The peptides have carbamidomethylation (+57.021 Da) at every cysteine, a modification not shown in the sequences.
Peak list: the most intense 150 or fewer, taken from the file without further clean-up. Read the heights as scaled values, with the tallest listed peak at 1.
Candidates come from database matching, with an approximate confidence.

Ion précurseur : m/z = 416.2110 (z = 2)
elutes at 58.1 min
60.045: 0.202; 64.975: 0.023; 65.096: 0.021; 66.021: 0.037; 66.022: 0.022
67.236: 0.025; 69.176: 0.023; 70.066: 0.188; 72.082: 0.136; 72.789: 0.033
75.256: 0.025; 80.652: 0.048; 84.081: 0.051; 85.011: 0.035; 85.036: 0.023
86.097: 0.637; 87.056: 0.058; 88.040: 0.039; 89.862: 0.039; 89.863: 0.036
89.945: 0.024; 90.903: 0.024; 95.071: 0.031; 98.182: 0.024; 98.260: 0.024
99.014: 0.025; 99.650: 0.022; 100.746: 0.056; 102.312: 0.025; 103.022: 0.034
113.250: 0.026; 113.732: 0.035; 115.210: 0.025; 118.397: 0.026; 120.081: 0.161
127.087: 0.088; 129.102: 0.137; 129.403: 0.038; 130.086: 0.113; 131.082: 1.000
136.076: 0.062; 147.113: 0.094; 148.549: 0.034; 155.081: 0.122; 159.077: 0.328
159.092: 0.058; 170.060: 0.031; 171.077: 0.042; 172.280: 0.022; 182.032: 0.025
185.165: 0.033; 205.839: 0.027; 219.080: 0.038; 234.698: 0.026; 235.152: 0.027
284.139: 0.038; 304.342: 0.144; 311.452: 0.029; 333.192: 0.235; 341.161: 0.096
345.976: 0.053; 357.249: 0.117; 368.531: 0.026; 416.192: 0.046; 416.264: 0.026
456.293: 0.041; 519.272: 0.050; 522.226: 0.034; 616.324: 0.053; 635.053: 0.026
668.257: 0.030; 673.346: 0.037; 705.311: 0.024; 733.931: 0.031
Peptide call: SAGPWWK [very high, 99%]
Elemental formula: C41H54N10O9
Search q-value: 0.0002
Residues the ladder does not order: S1-A2
Annotated peaks: [(147.113, "y1"), (333.192, "y2"), (519.272, "y3"), (616.324, "y4"), (673.346, "y5"), (159.077, "b2"), (129.102, "y1-H2O"), (130.086, "y1-NH3"), (60.045, "a1"), (131.082, "a2"), (127.087, "int GP-CO"), (155.081, "int GP"), (284.139, "int PW"), (341.161, "int GPW"), (70.066, "immonium P"), (84.081, "immonium K-NH3"), (159.092, "immonium W")]

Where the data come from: Proteolysis was carried out with trypsin. The data come from Q Exactive.